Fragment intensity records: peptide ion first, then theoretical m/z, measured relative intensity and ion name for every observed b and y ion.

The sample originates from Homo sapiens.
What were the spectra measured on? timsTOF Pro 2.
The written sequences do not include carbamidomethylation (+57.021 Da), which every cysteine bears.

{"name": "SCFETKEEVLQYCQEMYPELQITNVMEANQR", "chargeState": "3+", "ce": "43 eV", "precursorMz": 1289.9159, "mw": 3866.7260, "peakList": [[417.22, 7417, "y3"], [488.26, 2585, "y4"], [524.18, 2922, "b4"], [617.30, 1124, "y5"], [676.31, 10000, "b11^2+"], [748.34, 1124, "y6"], [821.91, 7979, "y14^2+"], [847.41, 2360, "y7"], [903.45, 6519, "y15^2+"], [961.45, 1124, "y8"], [966.41, 1686, "b15^2+"], [1062.50, 2585, "y9"], [1110.48, 3708, "b9"], [1113.46, 5957, "b17^2+"], [1161.99, 2360, "b18^2+"], [1175.58, 2922, "y10"], [1177.53, 1798, "y19^2+"], [1223.56, 6069, "b10"], [1303.64, 3259, "y11"], [1323.09, 1349, "y21^2+"], [1347.08, 1236, "b21^2+"], [1351.62, 4270, "b11"], [1514.68, 6631, "b12"], [1642.82, 1124, "y14"]]}

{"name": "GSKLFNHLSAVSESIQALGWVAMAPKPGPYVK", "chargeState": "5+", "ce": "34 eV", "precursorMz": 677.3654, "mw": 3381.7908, "peakList": [[409.24, 3618, "y3"], [492.77, 1631, "b9^2+"], [528.29, 780, "b10^2+"], [544.30, 3689, "y10^2+"], [577.82, 2908, "b11^2+"], [579.82, 10000, "y11^2+"], [621.34, 3120, "b12^2+"], [629.35, 6382, "y12^2+"], [660.37, 2837, "y6"], [685.86, 922, "b13^2+"], [729.37, 1772, "b14^2+"], [807.45, 1702, "y15^2+"], [885.52, 709, "y8"], [897.49, 709, "b8"], [1055.56, 1844, "b10"], [1158.63, 709, "y11"]]}

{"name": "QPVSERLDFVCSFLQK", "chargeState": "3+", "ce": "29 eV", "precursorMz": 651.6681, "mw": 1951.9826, "peakList": [[388.26, 3760, "y3"], [405.73, 10000, "b7^2+"], [586.31, 3232, "b10^2+"], [622.36, 3459, "y5"], [771.39, 3008, "y12^2+"], [782.39, 5488, "y6"], [783.37, 1578, "b13^2+"], [814.91, 5864, "y13^2+"], [881.45, 2482, "y7"], [1028.52, 1804, "y8"]]}

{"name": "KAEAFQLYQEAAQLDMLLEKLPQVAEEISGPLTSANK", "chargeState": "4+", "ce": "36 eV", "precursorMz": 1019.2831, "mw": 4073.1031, "peakList": [[332.19, 5386, "y3"], [419.22, 1099, "y4"], [476.25, 3076, "b8^2+"], [520.27, 2527, "y5"], [730.41, 2527, "y7"], [787.43, 6812, "y8"], [788.43, 2637, "b7"], [874.46, 4834, "y9"], [975.99, 3516, "b17^2+"], [987.55, 4614, "y10"], [1006.04, 2527, "y19^2+"], [1032.53, 5386, "b18^2+"], [1062.58, 5054, "y20^2+"], [1116.59, 2307, "y11"], [1161.10, 3625, "b20^2+"], [1217.64, 2417, "b21^2+"], [1242.16, 4285, "y23^2+"], [1330.19, 7144, "b23^2+"], [1379.73, 5273, "b24^2+"], [1415.74, 10000, "y14"]]}

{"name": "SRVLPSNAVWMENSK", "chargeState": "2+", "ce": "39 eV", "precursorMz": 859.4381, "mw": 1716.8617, "peakList": [[456.29, 10000, "b4"], [477.23, 2190, "y4"], [608.27, 2190, "y5"], [754.42, 3713, "b7"], [794.35, 7524, "y6"], [825.46, 2476, "b8"], [893.42, 1143, "y7"], [924.53, 2190, "b9"], [964.46, 3904, "y8"], [1110.61, 2285, "b10"], [1262.58, 1143, "y11"], [1474.74, 952, "y13"]]}

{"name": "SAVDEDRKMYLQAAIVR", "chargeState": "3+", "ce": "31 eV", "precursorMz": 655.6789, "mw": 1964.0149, "peakList": [[458.31, 6196, "y4"], [529.35, 1493, "y5"], [598.27, 2986, "b10^2+"], [654.82, 2164, "b11^2+"], [657.40, 3508, "y6"], [674.90, 3508, "y11^2+"], [770.49, 4851, "y7"], [773.34, 821, "b7"], [796.93, 3208, "y13^2+"], [854.45, 10000, "y14^2+"], [903.98, 6494, "y15^2+"], [933.55, 746, "y8"], [1032.48, 895, "b9"], [1064.59, 1791, "y9"]]}

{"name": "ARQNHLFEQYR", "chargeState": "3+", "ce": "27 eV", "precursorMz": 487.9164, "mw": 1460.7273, "peakList": [[304.16, 10000, "b5^2+"], [356.20, 7617, "b3"], [360.70, 5557, "b6^2+"], [466.24, 7461, "y3"], [470.25, 3650, "b4"], [595.28, 6982, "y4"], [607.31, 3967, "b5"], [742.35, 7617, "y5"], [855.44, 3491, "y6"]]}

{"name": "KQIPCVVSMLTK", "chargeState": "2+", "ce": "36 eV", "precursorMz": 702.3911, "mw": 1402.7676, "peakList": [[248.16, 3582, "y2"], [257.16, 6865, "b2"], [370.24, 5225, "b3"], [492.29, 4180, "y4"], [579.32, 8657, "y5"], [627.33, 3433, "b5"], [912.50, 3879, "b8"], [1034.54, 10000, "y9"], [1043.54, 1493, "b9"], [1147.62, 8062, "y10"], [1275.68, 3284, "y11"]]}

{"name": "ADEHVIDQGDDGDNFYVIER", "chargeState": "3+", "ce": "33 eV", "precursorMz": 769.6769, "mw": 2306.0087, "peakList": [[304.16, 2646, "y2"], [333.17, 2037, "b6^2+"], [390.68, 1826, "b7^2+"], [413.73, 1171, "y6^2+"], [417.25, 4519, "y3"], [453.17, 1077, "b4"], [454.71, 1851, "b8^2+"], [470.75, 632, "y7^2+"], [483.22, 1265, "b9^2+"], [516.31, 5527, "y4"], [540.73, 1100, "b10^2+"], [552.24, 492, "b5"], [598.25, 515, "b11^2+"], [614.29, 1124, "y10^2+"], [626.76, 1451, "b12^2+"], [665.33, 2483, "b6"], [679.38, 10000, "y5"], [684.27, 539, "b13^2+"], [741.29, 1874, "b14^2+"], [764.34, 867, "y13^2+"], [780.35, 1288, "b7"], [814.83, 726, "b15^2+"], [826.45, 1803, "y6"], [896.36, 797, "b16^2+"], [908.41, 234, "b8"], [940.49, 960, "y7"], [965.43, 586, "b9"], [1055.52, 586, "y8"], [1066.96, 234, "b19^2+"], [1080.46, 515, "b10"], [1112.54, 1451, "y9"], [1195.49, 937, "b11"], [1227.56, 1030, "y10"], [1252.51, 258, "b12"], [1342.59, 1124, "y11"], [1367.53, 1054, "b13"], [1399.61, 234, "y12"], [1481.58, 867, "b14"]]}

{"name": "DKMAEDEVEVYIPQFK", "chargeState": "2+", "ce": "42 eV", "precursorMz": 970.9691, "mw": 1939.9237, "peakList": [[294.18, 4587, "y2"], [519.29, 10000, "y4"], [575.25, 5415, "b5"], [632.38, 3210, "y5"], [690.28, 3394, "b6"], [795.44, 4036, "y6"], [894.51, 4678, "y7"], [918.39, 7065, "b8"], [1023.55, 2751, "y8"], [1047.43, 917, "b9"], [1366.69, 1376, "y11"], [1422.65, 2202, "b12"]]}

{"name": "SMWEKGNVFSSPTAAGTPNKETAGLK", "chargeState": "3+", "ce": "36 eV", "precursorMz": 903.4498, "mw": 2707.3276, "peakList": [[405.16, 984, "b3"], [479.27, 820, "y9^2+"], [534.20, 3032, "b4"], [583.77, 10000, "b10^2+"], [629.34, 6147, "y13^2+"], [662.30, 5083, "b5"], [679.87, 2869, "y14^2+"], [726.33, 820, "b13^2+"], [771.91, 5000, "y16^2+"], [888.96, 4590, "y18^2+"], [957.54, 1885, "y9"], [1024.03, 4180, "y21^2+"], [1088.07, 2542, "y22^2+"], [1115.61, 3606, "y11"], [1152.60, 2705, "y23^2+"], [1161.05, 820, "b22^2+"], [1186.64, 4917, "y12"], [1253.56, 3525, "b11"], [1257.68, 3279, "y13"]]}